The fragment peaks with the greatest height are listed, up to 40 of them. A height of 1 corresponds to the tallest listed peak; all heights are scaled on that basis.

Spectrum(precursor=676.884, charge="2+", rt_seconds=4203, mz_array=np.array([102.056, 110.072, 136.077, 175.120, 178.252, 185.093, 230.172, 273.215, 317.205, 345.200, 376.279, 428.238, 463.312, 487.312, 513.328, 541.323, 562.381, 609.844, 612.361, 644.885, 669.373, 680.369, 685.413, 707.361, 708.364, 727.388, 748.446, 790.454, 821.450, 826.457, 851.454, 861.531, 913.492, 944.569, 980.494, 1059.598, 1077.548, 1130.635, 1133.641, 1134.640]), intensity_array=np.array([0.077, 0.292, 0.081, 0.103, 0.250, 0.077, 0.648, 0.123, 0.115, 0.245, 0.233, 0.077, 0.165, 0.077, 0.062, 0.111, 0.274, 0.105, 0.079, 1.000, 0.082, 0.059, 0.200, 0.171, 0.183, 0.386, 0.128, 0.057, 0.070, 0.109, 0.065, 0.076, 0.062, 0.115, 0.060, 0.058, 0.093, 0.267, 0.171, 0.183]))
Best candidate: [TMT6plex]-DM[Oxidation]LADVSK[TMT6plex] 0.99
PTMs: a TMT 6/10/11-plex tag on the N-terminus, oxidation on M2 and a TMT 6/10/11-plex tag on K8 | Calculated monoisotopic mass: 1351.7423 Da | Explained intensity: 56% | Source protein: Nucleotidyl transferase AbiEii/AbiGii toxin family protein (Dhaf_4654, B8FXQ0) | Position in protein: 12-19 | Protein's organism: Desulfitobacterium hafniense
Marked peaks: 376.28 -> y1, 463.31 -> y2, 562.38 -> y3, 748.45 -> y5, 861.53 -> y6, 345.20 -> b1, 944.57 -> y7-CH4SO, 428.24 -> b2-CH4SO, 541.32 -> b3-CH4SO, 612.36 -> b4-CH4SO, 727.39 -> b5-CH4SO, 826.46 -> b6-CH4SO, 913.49 -> b7-CH4SO, 317.21 -> a1, 644.89 -> parent-CH4SO 2+, 230.17 -> intact tag

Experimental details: The sample derives from Desulfitobacterium hafniense DCB-2. The sample: strain: DCB-2; material: cells; extract: OFF-Gel peptide fraction; fraction: 01. Digested with trypsin. The mass spectrometer used was Orbitrap Fusion Lumos, with HCD as the fragmentation method.